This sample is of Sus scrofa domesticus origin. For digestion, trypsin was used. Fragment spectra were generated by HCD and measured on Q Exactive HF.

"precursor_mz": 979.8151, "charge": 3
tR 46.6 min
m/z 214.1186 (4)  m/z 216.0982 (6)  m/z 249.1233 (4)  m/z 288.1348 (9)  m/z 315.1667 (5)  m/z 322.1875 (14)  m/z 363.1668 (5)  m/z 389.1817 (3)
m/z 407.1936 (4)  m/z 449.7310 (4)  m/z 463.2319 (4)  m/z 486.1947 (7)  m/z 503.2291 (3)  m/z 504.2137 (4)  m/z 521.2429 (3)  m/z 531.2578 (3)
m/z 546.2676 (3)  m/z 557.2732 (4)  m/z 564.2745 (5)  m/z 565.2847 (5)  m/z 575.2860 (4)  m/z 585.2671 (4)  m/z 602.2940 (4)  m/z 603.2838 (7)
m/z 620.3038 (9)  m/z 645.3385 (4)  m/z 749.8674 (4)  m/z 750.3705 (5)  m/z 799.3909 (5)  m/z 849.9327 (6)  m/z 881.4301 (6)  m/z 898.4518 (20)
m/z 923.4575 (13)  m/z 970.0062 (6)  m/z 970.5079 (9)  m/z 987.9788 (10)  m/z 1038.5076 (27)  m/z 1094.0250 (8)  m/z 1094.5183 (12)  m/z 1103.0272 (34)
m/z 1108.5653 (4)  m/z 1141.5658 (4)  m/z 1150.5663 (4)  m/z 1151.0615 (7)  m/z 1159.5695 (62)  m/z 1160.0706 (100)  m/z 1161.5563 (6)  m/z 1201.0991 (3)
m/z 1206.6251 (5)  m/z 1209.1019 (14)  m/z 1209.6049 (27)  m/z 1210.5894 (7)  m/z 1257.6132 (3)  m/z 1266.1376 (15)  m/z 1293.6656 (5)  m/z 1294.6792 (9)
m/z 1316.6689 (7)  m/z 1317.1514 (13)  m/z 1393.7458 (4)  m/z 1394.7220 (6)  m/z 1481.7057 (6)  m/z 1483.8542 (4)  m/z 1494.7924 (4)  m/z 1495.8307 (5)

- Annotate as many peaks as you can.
  214.1186 = int NV, 216.0982 = int TN, 249.1233 = int FT, 288.1348 = b3-H2O, 315.1667 = int TNV, 322.1875 = y2, 363.1668 = int FTN, 389.1817 = b4-H2O, 407.1936 = b4, 449.7310 = y6++, 503.2291 = b5-H2O, 504.2137 = b5-NH3, 521.2429 = b5, 602.2940 = b6-H2O, 603.2838 = b6-NH3, 620.3038 = b6, 749.8674 = y12++, 750.3705 = y12++ iso1, 849.9327 = y14++, 881.4301 = y6-NH3, 898.4518 = y6, 923.4575 = y15++, 987.9788 = y16++, 1038.5076 = y17++, 1094.0250 = y18-H2O++, 1094.5183 = y18-NH3++, 1103.0272 = y18++, 1150.5663 = y19-H2O++, 1151.0615 = y19-NH3++, 1159.5695 = y19++, 1160.0706 = y19++ iso1, 1209.1019 = y20++, 1209.6049 = y20++ iso1, 1257.6132 = y21-NH3++, 1266.1376 = y21++, 1481.7057 = y12-NH3

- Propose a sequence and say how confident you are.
  ASFTNVLETEFTVSGLVEDQRYEFR, very high, 99%